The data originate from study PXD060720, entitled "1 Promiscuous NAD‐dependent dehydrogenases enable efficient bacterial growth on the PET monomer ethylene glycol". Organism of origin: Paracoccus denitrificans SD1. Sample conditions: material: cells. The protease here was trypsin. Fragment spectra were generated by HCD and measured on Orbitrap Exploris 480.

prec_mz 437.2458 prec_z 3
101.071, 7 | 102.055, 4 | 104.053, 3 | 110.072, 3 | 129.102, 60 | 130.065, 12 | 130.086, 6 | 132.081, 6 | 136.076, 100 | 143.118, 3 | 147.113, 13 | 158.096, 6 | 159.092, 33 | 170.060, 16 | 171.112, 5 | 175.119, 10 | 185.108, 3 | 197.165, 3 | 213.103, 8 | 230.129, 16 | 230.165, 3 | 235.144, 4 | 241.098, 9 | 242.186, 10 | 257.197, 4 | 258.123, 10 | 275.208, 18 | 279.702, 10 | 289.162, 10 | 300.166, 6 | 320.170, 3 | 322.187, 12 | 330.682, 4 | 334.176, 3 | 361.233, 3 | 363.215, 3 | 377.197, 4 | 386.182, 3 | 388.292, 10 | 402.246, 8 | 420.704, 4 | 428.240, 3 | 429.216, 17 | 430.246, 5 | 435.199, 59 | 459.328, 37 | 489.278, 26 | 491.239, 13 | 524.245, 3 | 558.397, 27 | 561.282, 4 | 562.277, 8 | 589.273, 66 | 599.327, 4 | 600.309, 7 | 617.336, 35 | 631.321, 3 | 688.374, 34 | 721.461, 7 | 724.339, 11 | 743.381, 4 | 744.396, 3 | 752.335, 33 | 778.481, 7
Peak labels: 147.11 [y1], 275.21 [y2], 388.29 [y3], 459.33 [y4], 230.17 [y4++], 558.40 [y5], 279.70 [y5++], 721.46 [y6], 361.23 [y6++], 778.48 [y7], 320.17 [b2], 435.20 [b3], 589.27 [b5], 752.34 [b6], 129.10 [y1-H2O], 130.09 [y1-NH3], 257.20 [y2-H2O], 561.28 [a5], 724.34 [a6], 143.12 [int(VA-CO)], 171.11 [int(VA)], 242.19 [int(LK)], 334.18 [int(YVA)], 136.08 [imm. Y]
Assignment: RYDPGYVALKK - almost certain, 99%
Modifications: none
Monoisotopic mass: 1308.7190 Da
Intensity explained: 57%
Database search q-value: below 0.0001
Protein: Inositol 2-dehydrogenase (iolG, A1B2N1)
Location: 128-138
Precursor neutral mass: 1308.716 Da
Probable co-eluting peptide: WAQSLGGR/2 at m/z 437.73, with 175.12 [y1], 258.12 [b2], 289.16 [y3], 386.18 [b3], 402.25 [y4], 489.28 [y5], 617.34 [y6], 688.37 [y7]